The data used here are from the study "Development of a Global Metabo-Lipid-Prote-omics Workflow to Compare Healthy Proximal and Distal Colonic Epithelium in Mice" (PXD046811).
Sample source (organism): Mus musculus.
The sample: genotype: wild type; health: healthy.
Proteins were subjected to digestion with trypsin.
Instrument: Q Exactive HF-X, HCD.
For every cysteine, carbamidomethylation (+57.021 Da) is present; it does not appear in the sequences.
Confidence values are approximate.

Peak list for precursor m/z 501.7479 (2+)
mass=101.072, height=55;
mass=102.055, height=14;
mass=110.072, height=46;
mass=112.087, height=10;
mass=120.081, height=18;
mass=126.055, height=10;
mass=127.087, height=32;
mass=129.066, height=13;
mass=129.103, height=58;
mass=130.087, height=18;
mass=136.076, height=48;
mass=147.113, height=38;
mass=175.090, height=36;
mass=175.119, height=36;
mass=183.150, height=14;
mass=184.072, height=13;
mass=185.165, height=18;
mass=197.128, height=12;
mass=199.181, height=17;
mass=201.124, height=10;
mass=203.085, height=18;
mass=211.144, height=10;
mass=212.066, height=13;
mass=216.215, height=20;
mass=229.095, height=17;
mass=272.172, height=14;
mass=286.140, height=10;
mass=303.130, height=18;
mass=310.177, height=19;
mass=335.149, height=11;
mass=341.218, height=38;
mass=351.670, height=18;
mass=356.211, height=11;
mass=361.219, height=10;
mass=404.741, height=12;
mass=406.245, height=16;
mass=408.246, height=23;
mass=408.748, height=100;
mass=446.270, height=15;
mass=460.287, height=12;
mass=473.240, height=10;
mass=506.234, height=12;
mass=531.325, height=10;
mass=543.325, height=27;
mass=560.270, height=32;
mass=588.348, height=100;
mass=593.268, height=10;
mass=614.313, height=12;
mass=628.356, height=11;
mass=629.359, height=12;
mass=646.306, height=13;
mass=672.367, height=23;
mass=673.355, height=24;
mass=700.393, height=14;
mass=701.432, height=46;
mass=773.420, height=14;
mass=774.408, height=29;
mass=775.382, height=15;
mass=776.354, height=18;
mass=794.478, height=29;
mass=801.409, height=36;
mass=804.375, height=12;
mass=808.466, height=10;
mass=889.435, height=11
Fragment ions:
* 147.11 = y1
* 310.18 = y2
* 473.24 = y3
* 560.27 = y4
* 673.36 = y5
* 774.41 = y6
* 229.10 = b2
* 129.10 = y1-H2O
* 130.09 = y1-NH3
* 212.07 = b2-NH3
* 136.08 = Imm-Y
Best match: NNTLSYYK (99%)
Formula: C45H67N11O15
Precursor error: -0.6 ppm
Explained intensity: 21%
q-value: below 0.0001
Organism: Mus musculus
Precursor neutral mass: 1001.481 Da
Residues whose order the peaks leave open: none
Likely co-fragmented peptide: SSQIGAVVSR (2+, m/z 502.28): y1 175.12, b3 303.13, y3 361.22, y4 460.29, y5 531.33, y6 588.35, y7 701.43